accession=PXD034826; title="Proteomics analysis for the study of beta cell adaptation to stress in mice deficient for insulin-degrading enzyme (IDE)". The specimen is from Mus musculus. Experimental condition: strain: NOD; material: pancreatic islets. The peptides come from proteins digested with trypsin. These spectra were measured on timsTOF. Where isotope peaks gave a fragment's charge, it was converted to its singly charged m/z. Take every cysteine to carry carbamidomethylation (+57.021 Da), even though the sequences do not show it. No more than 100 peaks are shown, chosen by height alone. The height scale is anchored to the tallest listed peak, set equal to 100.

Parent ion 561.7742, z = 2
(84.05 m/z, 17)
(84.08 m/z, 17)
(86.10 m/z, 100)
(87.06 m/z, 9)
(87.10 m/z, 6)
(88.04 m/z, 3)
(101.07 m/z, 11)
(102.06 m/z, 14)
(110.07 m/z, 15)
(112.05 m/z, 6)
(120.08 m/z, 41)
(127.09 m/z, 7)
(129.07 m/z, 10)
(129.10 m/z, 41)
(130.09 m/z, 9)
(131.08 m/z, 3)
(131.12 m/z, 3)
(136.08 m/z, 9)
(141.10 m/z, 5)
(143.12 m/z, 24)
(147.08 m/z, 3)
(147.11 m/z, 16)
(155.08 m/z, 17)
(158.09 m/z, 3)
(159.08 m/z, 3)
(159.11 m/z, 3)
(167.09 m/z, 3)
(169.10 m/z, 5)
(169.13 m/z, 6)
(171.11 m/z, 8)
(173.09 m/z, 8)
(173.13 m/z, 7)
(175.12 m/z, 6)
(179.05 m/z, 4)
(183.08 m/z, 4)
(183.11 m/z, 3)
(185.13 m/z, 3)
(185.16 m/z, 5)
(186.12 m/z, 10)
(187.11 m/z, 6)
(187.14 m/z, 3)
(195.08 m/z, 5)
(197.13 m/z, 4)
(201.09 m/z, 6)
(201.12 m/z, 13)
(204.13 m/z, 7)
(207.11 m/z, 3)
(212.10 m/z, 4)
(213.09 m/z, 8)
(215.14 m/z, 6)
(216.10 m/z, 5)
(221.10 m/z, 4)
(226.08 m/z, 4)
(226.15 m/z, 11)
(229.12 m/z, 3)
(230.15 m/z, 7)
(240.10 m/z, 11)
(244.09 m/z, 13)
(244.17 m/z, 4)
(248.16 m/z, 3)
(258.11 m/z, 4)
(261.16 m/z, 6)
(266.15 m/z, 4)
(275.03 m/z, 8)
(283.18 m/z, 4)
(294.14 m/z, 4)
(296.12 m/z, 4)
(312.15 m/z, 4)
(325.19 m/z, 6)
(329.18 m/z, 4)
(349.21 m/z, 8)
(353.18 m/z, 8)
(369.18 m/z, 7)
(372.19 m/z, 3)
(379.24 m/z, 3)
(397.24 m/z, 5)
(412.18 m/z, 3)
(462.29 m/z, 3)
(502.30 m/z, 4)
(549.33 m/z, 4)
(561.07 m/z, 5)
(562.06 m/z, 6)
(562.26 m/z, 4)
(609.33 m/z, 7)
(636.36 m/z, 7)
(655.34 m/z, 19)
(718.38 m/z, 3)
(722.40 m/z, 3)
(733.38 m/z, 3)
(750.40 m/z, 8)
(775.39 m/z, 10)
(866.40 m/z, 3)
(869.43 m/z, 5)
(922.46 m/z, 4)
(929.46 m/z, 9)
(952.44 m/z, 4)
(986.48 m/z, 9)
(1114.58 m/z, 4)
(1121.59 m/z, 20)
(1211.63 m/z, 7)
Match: EAFGSELQNK (confidence 0.99)
Calculated mass: 1121.5353 Da | Share of listed intensity explained: 39% | Backbone bonds with an ion: 6 of 9 | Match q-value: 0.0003 | Source protein: Nondiscriminating glutamyl-tRNA synthetase EARS2, mitochondrial (Ears2, Q9CXJ1) | Species: Mus musculus
Fragment assignments: Imm-L/I (86.10), y1-H2O (129.10), Imm-F (120.08), Imm-K-NH3 (84.08), Imm-E-H2O (84.05), y1 (147.11), a1 (102.06), Imm-Q (101.07), y7 (775.39), y1-NH3 (130.09), Imm-N (87.06), a2 (173.09), y2 (261.16), b2 (201.09), Imm-L/I isotope (87.10), y8 (922.46), b2-H2O (183.08), y4 (502.30), y6 (718.38), y3-NH3 (372.19)